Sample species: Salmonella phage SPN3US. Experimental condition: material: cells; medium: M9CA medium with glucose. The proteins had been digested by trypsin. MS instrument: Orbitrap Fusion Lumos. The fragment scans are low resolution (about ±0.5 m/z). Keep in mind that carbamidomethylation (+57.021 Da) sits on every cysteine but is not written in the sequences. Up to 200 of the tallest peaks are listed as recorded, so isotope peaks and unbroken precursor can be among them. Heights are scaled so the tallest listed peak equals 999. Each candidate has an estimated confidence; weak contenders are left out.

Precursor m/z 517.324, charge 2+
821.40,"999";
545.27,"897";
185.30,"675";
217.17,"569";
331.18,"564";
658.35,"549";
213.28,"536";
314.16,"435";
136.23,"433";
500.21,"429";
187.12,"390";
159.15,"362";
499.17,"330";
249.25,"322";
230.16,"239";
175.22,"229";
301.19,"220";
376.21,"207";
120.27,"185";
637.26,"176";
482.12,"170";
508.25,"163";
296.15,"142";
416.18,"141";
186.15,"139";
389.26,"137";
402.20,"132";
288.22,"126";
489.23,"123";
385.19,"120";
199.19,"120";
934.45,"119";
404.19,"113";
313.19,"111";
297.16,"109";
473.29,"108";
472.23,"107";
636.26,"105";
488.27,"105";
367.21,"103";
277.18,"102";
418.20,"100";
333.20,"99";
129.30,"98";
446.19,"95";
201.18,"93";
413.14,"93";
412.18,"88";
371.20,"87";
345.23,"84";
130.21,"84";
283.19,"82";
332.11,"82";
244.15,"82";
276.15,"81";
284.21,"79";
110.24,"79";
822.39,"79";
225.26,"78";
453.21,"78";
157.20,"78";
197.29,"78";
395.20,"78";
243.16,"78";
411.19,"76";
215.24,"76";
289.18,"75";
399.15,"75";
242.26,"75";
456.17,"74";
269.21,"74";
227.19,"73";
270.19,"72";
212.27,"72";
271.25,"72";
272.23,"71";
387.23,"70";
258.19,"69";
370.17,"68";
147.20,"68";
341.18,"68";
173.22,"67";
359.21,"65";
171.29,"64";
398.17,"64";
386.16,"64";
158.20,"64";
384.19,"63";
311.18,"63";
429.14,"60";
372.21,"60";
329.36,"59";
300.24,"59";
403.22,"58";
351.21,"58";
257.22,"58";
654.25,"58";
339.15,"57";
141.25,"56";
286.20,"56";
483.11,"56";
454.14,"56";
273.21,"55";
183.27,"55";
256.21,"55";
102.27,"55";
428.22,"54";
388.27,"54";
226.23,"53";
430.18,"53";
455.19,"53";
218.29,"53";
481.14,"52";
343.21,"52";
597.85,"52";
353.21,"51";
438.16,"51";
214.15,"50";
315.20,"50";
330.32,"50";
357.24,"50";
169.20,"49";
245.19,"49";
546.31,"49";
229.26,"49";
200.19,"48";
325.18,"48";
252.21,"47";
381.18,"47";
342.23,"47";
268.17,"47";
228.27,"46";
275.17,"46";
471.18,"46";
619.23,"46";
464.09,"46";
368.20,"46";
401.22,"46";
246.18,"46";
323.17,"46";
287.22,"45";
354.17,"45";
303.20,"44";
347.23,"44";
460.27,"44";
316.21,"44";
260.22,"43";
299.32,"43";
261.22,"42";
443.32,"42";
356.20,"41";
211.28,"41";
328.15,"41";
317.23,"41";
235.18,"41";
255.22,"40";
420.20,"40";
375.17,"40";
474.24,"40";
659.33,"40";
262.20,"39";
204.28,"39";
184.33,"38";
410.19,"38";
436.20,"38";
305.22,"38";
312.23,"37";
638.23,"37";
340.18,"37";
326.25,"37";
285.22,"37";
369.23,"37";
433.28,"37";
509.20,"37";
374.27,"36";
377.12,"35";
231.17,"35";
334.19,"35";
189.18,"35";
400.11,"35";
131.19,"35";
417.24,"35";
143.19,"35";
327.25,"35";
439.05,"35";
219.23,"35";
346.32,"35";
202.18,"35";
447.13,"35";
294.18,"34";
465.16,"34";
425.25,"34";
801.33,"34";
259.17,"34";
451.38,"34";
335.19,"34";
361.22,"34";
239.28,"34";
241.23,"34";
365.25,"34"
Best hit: VLYIGVTLR (prob. 99%)
Modified residues: none
Molecular formula: C49H84N12O12
Bonds covered: 8 of 8
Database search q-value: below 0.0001
Observed mass: 1032.633 Da
Fragment ions: y7 = 821.40; y5 = 545.27; y6 = 658.35; b2 = 213.28; Imm-Y = 136.23; y1 = 175.22; b3 = 376.21; prec-H2O^2+ = 508.25; y3 = 389.26; y2 = 288.22; b4 = 489.23; y8 = 934.45; y4 = 488.27; y3-H2O = 371.20; y7 M+1 = 822.39; y6 M+1 = 659.33; b3 M+1 = 377.12